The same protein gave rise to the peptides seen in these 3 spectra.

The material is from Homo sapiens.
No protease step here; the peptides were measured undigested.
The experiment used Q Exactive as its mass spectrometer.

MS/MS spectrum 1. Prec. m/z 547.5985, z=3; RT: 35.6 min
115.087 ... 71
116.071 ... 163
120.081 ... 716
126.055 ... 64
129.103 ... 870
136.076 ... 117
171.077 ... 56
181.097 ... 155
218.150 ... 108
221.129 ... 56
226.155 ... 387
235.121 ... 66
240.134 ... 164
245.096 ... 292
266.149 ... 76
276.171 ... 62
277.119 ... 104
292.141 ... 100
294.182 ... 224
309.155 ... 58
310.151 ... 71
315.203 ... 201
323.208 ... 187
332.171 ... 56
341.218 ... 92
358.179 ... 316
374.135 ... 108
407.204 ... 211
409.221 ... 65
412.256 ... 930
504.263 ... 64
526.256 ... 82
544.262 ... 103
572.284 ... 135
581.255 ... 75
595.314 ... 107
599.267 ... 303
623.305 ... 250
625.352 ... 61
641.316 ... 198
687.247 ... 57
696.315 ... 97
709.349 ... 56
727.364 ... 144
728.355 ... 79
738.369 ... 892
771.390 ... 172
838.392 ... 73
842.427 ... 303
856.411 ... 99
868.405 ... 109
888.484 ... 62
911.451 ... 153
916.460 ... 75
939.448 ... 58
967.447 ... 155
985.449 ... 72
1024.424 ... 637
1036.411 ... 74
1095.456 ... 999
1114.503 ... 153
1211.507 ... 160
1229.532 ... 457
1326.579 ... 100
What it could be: {"[Gln->pyro-Glu]-QDFEKPKEEDPPKA": "99%"}
Peak annotations:
* 120.081 = imm F
* 218.150 = y2
* 315.203 = y3
* 323.208 = PPK internal
* 374.135 = b3
* 412.256 = y4
* 599.267 = PKEED internal
* 696.315 = PKEEDP internal
* 967.447 = b8-H2O
* 1114.503 = b9
* 1229.532 = b10
* 1326.579 = b11

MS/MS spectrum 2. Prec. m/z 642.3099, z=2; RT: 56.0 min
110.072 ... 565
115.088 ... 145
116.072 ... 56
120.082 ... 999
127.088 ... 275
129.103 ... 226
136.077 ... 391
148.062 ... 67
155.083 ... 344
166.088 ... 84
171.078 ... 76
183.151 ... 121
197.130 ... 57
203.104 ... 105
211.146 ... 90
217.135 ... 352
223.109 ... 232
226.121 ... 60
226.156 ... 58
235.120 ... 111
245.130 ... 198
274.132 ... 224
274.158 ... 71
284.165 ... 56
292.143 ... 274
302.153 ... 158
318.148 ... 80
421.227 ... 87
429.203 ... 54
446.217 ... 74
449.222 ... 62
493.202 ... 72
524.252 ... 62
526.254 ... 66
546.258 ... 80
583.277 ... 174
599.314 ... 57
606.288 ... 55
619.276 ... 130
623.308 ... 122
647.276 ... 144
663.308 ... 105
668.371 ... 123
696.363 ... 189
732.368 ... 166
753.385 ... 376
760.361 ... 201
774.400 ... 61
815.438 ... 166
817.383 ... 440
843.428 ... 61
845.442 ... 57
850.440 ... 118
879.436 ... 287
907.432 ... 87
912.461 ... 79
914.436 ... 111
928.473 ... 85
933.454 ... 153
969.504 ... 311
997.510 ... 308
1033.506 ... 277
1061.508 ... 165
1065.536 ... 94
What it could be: {"GPHM[Oxidation]AHLGPFFG": "90%"}
Peak annotations:
* 110.072 = imm H
* 120.082 = imm F
* 127.088 = a2
* 155.083 = b2
* 223.109 = y2
* 274.132 = b3-H2O
* 292.143 = b3
* 302.153 = GPF internal
* 446.217 = b5-CH4SO
* 449.222 = y4-H2O
* 493.202 = HM[Oxidation]AH internal
* 524.252 = y5
* 583.277 = b6-CH4SO
* 647.276 = b6
* 696.363 = b7-CH4SO
* 732.368 = a7
* 753.385 = b8-CH4SO
* 760.361 = b7
* 774.400 = y7
* 817.383 = b8
* 845.442 = y8
* 850.440 = b9-CH4SO
* 914.436 = b9
* 928.473 = y9-CH4SO
* 997.510 = b10-CH4SO
* 1033.506 = a10
* 1061.508 = b10
* 1065.536 = y10-CH4SO

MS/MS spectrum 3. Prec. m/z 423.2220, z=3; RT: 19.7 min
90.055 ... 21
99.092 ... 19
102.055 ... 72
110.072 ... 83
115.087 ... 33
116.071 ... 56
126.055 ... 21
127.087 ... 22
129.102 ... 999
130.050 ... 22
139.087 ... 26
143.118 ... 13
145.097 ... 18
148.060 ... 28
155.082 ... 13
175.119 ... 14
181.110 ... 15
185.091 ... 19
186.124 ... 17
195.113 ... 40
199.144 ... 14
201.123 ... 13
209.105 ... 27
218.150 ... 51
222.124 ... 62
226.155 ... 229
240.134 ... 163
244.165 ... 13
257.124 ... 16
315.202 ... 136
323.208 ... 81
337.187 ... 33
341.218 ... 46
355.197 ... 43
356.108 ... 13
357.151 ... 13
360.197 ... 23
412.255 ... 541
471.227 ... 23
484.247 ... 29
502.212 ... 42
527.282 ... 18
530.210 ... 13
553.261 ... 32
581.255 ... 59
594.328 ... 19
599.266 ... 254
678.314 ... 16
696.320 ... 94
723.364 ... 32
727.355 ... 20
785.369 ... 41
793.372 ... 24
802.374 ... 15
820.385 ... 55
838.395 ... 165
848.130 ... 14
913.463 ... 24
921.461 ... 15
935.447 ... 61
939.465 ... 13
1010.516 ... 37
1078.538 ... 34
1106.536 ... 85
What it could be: {"EKPKEEDPPKA": "99%"}
Peak annotations:
* 90.055 = y1
* 102.055 = a1
* 201.123 = y2-NH3
* 218.150 = y2
* 240.134 = b2-H2O
* 315.202 = y3
* 323.208 = PPK internal
* 337.187 = b3-H2O
* 355.197 = b3
* 412.255 = y4
* 502.212 = KEED internal
* 527.282 = y5
* 594.328 = b5-H2O
* 599.266 = PKEED internal
* 696.320 = PKEEDP internal
* 723.364 = b6-H2O
* 785.369 = y7
* 838.395 = b7-H2O
* 913.463 = y8
* 935.447 = b8-H2O
* 1010.516 = y9

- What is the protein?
  Enamelin (ENAM, Q9NRM1).

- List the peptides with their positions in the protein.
  GPHMAHLGPFFG (68-79), QDFEKPKEEDPPKA (222-235), EKPKEEDPPKA (225-235).

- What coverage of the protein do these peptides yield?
  26 of its 1142 residues (2%).